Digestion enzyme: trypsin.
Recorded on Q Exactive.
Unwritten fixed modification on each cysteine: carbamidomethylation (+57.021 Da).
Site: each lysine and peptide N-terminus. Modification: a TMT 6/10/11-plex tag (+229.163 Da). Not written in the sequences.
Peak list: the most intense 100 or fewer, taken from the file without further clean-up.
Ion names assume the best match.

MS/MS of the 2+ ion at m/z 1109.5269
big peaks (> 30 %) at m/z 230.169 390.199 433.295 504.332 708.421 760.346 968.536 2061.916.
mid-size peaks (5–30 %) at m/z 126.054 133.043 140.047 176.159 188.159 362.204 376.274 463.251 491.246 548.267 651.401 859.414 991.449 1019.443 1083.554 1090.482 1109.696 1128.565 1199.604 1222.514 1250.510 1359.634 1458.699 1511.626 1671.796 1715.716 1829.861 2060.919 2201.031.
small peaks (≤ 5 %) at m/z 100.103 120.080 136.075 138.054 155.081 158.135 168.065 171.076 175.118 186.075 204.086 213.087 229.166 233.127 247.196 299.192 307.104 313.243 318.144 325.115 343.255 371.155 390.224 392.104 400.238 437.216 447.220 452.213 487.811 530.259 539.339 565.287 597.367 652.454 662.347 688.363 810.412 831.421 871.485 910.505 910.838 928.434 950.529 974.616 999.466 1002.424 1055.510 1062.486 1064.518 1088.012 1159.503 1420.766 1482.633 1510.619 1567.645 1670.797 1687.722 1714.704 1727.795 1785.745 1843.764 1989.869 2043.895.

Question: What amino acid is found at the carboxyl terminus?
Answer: K (lysine).

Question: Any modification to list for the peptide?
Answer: No, there is none to report.

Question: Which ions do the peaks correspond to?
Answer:
| m/z | ion |
|---|---|
| 120.080 | imm. F |
| 133.043 | imm. C(cam) |
| 136.075 | imm. Y |
| 155.081 | int GP |
| 213.087 | int PD |
| 230.169 | intact tag |
| 318.144 | int PYG |
| 362.204 | a1 |
| 371.155 | int TGPD |
| 376.274 | y1 |
| 390.199 | b1 |
| 392.104 | int CAC |
| 433.295 | y2 |
| 463.251 | a2 |
| 491.246 | b2 |
| 504.332 | y3 |
| 530.259 | b3-H2O |
| 548.267 | b3 |
| 651.401 | y4 |
| 708.421 | y5 |
| 760.346 | b5 |
| 831.421 | a6 |
| 859.414 | b6 |
| 871.485 | y6 |
| 968.536 | y7 |
| 991.449 | a7 |
| 1019.443 | b7 |
| 1062.486 | a8 |
| 1090.482 | b8 |
| 1128.565 | y8 |
| 1199.604 | y9 |
| 1222.514 | a9 |
| 1250.510 | b9 |
| 1359.634 | y10 |
| 1458.699 | y11 |
| 1482.633 | a11 |
| 1510.619 | b11 |
| 1567.645 | b12 |
| 1714.704 | b13 |
| 1727.795 | y14 |
| 1785.745 | b14 |

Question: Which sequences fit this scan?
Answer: CTGPDVCACPYGFAGK [very strong, 99%]

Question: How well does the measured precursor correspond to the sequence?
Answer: The m/z calculates to 1109.5284, so the error is -1.4 ppm.

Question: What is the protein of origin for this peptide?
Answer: EGF-like domain-containing protein (NEMVEDRAFT_v1g24372, A7SBY7), residues 106 to 121.

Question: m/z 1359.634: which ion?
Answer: Identity of m/z 1359.634: y10 - the last 10 residues (CACPYGFAGK), charge 1+.